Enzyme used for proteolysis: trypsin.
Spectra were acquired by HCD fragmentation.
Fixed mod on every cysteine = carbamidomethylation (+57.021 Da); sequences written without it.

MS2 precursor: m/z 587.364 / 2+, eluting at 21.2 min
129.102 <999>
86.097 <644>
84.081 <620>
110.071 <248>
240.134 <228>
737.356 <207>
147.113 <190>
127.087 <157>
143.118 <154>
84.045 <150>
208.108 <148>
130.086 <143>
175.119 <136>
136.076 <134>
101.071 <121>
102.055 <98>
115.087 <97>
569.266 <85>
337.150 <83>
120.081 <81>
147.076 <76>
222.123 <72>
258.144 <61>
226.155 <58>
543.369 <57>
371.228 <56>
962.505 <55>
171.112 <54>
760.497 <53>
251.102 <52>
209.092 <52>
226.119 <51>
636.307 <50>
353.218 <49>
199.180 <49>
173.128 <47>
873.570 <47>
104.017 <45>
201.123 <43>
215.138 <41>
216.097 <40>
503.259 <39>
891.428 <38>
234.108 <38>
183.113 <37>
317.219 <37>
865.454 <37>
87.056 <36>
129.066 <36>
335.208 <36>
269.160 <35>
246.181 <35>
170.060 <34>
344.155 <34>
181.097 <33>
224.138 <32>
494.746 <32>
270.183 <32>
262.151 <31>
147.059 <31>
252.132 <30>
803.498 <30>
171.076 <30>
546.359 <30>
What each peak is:
147.113 → y1+ +K
246.181 → y2+ +V
317.219 → y3+ +A
803.498 → y7+
258.144 → b2+ +EK
371.228 → b3+ +L
129.102 → y1-H2O+
130.086 → y1-NH3+
240.134 → b2-H2O+
353.218 → b3-H2O+
102.055 → a1+
84.045 → imm. E-H2O
84.081 → imm. K-NH3
86.097 → imm. L/I
Interpretation: EKLTLTK[Carbamyl]AVK (confidence 0.85)
Modifications: carbamylation on K7; Molecular formula: C52H96N14O16; Theoretical neutral mass: 1172.7129 Da; Bond coverage: 5 of 9; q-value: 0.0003; Observed mass: 1172.713 Da